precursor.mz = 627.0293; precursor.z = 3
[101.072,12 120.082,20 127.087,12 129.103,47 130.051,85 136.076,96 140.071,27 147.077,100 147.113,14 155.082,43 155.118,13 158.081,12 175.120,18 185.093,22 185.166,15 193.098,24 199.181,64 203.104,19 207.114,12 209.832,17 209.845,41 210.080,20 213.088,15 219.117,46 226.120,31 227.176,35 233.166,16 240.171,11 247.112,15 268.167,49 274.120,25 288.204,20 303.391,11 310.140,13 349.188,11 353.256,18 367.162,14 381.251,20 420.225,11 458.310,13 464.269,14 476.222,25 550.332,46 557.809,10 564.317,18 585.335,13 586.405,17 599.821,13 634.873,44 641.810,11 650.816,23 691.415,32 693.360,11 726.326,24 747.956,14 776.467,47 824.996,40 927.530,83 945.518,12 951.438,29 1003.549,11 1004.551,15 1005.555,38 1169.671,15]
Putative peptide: ETPGLIVNKPEDKLGIR
Certainty: 0.99
Precursor error: +4.6 ppm
Interpreted peaks: 175.120 (y1), 203.104 (a2), 213.088 (b2-18), 268.167 (PGL internal), 288.204 (y2), 310.140 (b3-18), 367.162 (b4-18), 381.251 (PGLI internal), 458.310 (y4), 464.269 (y8^2), 550.332 (y15^3), 585.335 (y10^2), 586.405 (y5), 634.873 (y11^2), 691.415 (y12^2), 747.956 (y13^2), 776.467 (y14^2), 824.996 (y15^2), 927.530 (y8), 1169.671 (y10)

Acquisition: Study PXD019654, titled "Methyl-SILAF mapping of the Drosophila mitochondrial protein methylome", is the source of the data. Origin (species): Drosophila melanogaster. Proteolysis was carried out with trypsin. The experiment used HCD for fragmentation.